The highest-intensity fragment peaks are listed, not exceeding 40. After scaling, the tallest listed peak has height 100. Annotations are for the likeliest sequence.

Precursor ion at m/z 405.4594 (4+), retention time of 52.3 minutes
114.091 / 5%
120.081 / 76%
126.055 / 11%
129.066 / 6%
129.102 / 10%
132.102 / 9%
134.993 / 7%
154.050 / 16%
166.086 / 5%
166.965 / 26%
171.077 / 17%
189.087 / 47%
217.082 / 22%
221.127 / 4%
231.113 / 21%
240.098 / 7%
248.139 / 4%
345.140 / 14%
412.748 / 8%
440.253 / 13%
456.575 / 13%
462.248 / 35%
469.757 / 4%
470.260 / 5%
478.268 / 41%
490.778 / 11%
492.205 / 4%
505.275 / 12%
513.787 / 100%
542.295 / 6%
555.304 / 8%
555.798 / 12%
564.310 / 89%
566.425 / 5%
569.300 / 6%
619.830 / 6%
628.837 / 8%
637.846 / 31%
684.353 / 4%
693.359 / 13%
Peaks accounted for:
- 120.081: immonium F
- 166.086: y1
- 189.087: a2
- 217.082: b2
- 345.140: b3
- 412.748: y6 2+
- 469.757: y7-NH3 2+
- 478.268: y7 2+
- 492.205: b4
- 505.275: y8-NH3 2+
- 513.787: y8 2+
- 555.304: y9-H2O 2+
- 555.798: y9-NH3 2+
- 564.310: y9 2+
- 628.837: y10-H2O 2+
- 637.846: y10 2+
- 693.359: y11-NH3 2+
Top hit: SEQFTAMFRRKAF
Match confidence: very strong
Theoretical neutral mass: 1617.8086 Da | Precursor mass error: -0.1 ppm | Share of listed intensity explained: 67% | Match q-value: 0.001 | Observed mass: 1617.808 Da

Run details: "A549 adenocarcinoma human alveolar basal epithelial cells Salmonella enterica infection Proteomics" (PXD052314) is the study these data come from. The study's record names Escherichia coli and Homo sapiens. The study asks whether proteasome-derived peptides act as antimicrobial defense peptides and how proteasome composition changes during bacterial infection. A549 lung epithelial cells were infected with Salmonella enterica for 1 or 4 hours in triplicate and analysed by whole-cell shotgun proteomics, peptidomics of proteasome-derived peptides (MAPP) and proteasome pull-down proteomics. The sample: strain: A549; material: cells. The peptides were analyzed without enzymatic digestion. Run on Orbitrap Exploris 480, fragmented with HCD.